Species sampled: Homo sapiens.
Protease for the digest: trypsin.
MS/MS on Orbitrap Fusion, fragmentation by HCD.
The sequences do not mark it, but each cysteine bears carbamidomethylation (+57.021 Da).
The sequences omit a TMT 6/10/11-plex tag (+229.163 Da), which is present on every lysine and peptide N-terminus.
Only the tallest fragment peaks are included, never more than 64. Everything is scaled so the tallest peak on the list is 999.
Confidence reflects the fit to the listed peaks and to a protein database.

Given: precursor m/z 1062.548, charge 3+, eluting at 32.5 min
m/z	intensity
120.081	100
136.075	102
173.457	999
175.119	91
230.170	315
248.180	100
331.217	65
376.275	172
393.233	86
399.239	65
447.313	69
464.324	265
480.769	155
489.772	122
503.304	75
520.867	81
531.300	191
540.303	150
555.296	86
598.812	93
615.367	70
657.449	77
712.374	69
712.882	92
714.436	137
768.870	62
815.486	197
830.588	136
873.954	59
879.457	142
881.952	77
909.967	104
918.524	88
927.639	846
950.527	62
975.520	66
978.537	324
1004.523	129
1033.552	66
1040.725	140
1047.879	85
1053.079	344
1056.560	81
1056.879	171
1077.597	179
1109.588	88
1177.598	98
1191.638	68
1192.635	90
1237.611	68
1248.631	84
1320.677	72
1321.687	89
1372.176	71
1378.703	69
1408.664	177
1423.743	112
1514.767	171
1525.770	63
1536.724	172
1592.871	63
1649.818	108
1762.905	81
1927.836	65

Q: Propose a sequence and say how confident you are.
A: TLGNVTYMSQVLIQCAGSEEKNER
Estimated probability: 99%

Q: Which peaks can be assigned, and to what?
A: 175.12 -> y1 | 1033.55 -> y6 | 1177.60 -> y8 | 1248.63 -> y9 | 1408.66 -> y10 | 1536.72 -> y11 | 768.87 -> y11++ | 1649.82 -> y12 | 1762.91 -> y13 | 881.95 -> y13++ | 331.22 -> b1 | 615.37 -> b4 | 714.44 -> b5 | 815.49 -> b6 | 978.54 -> b7 | 1109.59 -> b8 | 1423.74 -> b11 | 1056.56 -> precursor-H2O+++ | 1056.88 -> precursor-NH3+++ | 136.08 -> imm(Y) | 230.17 -> whole tag
Looks chimeric with: YFPAGNVVNEGFFEENVLPPKK/3 at m/z 1061.59, with 376.28 -> y1 | 540.30 -> b2 | 830.59 -> y3 | 879.46 -> b6 | 927.64 -> y4 | 1040.73 -> y5 | 1077.60 -> b8 | 1191.64 -> b9 | 1320.68 -> b10